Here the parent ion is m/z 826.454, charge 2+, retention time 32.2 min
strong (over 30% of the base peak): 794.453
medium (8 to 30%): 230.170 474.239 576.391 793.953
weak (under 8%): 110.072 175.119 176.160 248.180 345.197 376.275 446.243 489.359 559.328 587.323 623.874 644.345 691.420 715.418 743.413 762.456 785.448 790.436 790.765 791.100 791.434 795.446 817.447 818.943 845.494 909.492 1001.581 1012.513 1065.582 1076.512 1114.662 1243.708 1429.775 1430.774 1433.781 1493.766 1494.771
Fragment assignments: 376.28 = y1, 489.36 = y2, 576.39 = y3, 691.42 = y4, 762.46 = y5, 909.49 = y6, 1065.58 = y8, 345.20 = b1, 474.24 = b2, 587.32 = b3, 644.35 = b4, 743.41 = b5, 1076.51 = b8, 845.49 = y6-CH4SO, 1001.58 = y8-CH4SO, 1114.66 = y9-CH4SO, 1243.71 = y10-CH4SO, 1012.51 = b8-CH4SO, 446.24 = a2, 559.33 = a3, 715.42 = a5, 794.45 = p-CH4SO++, 817.45 = p-H2O++, 230.17 = whole tag
Top candidate: [TMT6plex]-DEIGVM[Oxidation]ADSLK[TMT6plex]
Estimated probability: 0.99
Molecular formula: C65[13C]8H124N14[15N]2O24S; Matched intensity: 81%; Bond coverage: 10 of 10

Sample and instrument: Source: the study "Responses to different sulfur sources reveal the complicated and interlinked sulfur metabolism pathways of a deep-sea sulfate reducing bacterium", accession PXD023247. In terms of species, the sample is from Oceanidesulfovibrio marinus. Experimental condition: run type: fraction series; strain: CS1; material: cells. Peptides were generated by digestion with trypsin. The fragmentation method was HCD, and the measurements were made on Q Exactive Plus.